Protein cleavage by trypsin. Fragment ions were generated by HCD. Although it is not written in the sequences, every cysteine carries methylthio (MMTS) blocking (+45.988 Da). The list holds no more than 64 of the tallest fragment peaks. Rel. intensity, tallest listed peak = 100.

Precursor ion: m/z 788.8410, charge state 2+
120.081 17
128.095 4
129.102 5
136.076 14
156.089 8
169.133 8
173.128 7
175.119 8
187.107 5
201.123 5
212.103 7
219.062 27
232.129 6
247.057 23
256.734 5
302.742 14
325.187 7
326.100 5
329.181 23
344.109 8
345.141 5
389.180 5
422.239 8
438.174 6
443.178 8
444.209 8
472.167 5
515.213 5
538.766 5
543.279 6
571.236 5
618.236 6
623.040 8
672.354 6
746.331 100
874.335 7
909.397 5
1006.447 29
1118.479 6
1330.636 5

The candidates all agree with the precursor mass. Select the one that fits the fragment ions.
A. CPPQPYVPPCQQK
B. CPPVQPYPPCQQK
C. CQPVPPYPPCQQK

CPPVQPYPPCQQK, candidate B. In terms of matched b and y ions, the counts are 5 for A, 8 for B and 4 for C.

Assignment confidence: firm
Fragment annotation: 746.331 -> y6; 909.397 -> y7; 1006.447 -> y8; 1330.636 -> y11; 247.057 -> b2; 344.109 -> b3; 443.178 -> b4; 571.236 -> b5; 129.102 -> y1-H2O; 326.100 -> b3-H2O; 219.062 -> a2; 325.187 -> PVQ internal; 389.180 -> QPY internal; 422.239 -> PPVQ internal; 472.167 -> PPCQ internal; 136.076 -> Y immonium